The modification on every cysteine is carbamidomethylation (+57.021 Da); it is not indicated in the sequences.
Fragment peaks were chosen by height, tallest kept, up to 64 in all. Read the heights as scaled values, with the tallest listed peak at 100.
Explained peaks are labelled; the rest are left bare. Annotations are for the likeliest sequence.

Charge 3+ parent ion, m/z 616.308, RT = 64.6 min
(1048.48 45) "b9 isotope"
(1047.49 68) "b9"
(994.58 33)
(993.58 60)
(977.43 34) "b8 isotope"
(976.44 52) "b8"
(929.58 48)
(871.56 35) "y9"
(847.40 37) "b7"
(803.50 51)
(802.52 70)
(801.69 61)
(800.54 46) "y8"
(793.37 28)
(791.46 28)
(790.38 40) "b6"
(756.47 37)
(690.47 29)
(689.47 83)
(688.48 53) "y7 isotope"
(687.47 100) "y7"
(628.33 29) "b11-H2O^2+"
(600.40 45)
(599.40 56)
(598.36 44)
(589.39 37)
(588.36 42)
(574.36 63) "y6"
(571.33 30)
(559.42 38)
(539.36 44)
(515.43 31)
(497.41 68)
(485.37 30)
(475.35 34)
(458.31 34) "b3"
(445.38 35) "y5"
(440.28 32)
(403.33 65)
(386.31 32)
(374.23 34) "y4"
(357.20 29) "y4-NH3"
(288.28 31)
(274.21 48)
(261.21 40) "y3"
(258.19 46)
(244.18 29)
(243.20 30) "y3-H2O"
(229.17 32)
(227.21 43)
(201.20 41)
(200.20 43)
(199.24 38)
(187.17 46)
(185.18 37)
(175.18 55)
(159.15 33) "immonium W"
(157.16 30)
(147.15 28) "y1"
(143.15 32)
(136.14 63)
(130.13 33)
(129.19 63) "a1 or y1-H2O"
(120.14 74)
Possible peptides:
  RWDTCAGEAILEAIGGK, probability 0.99
Mods: only the fixed ones; Elemental formula: C79H127N23O26S; Monoisotopic mass: 1845.9043 Da; Explained intensity: 33%; Bonds covered: 11 of 16; Protein: 3'(2'),5'-bisphosphate nucleotidase 1 (A0A913XPN5); Organism: Exaiptasia diaphana

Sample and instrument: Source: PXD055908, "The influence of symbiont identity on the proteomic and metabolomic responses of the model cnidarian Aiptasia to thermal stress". Derived from Exaiptasia diaphana. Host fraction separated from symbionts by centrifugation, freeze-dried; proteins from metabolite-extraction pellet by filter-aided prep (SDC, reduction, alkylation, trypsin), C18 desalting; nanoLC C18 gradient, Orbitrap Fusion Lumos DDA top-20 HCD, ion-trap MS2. Recorded for this sample: material: host tissue fraction (symbionts removed). Peptides were generated by digestion with trypsin. Measured on Orbitrap Fusion Lumos (HCD). Fragment m/z values are accurate only to about 0.5.